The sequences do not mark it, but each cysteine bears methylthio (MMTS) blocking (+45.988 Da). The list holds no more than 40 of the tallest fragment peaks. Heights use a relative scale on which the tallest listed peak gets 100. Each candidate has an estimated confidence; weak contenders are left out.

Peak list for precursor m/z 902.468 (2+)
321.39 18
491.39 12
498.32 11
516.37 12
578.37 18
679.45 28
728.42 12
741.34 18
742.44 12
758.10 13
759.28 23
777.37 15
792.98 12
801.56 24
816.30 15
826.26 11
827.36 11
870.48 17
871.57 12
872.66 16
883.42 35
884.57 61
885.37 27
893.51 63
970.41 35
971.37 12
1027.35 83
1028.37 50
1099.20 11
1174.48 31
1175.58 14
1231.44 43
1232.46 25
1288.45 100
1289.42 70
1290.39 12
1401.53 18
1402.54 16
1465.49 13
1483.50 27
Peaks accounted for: 491.39 (y(5)); 498.32 (b(5)-H2O); 516.37 (b(5)); 578.37 (y(6)); 679.45 (y(7)); 758.10 (y(16)^2); 759.28 (b(8)-H2O); 777.37 (b(8)); 801.56 (y(17)^2); 816.30 (b(9)-H2O); 826.26 (y(8)); 883.42 (y(9)); 893.51 (p-H2O^2); 970.41 (y(10)); 971.37 (y(10) M+1); 1027.35 (y(11)); 1028.37 (y(11) M+1); 1174.48 (y(12)); 1175.58 (y(12) M+1); 1231.44 (y(13)); 1232.46 (y(13) M+1); 1288.45 (y(14)); 1289.42 (y(14) M+1); 1401.53 (y(15)); 1402.54 (y(15) M+1); 1483.50 (b(16))
Rank 1: TTSLLGGFGSGFTSGISSK
Reliability: 90%
Modifications: none; Formula: C79H126N20O28; Monoisotopic mass: 1802.9050 Da; Backbone bonds with an ion: 14 of 18; Protein match: Tumor protein D54 (BEMITA_LOCUS809, A0A9N9ZWY2); Organism: Bemisia tabaci

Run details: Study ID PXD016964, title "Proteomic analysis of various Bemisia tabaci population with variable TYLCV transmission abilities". Biological source: Bemisia tabaci. Experimental condition: material: whole adult insects; medium: cotton seedlings. Proteolysis was carried out with trypsin. MS used: LTQ Orbitrap Velos. Expect fragment mass errors of up to 0.5 m/z.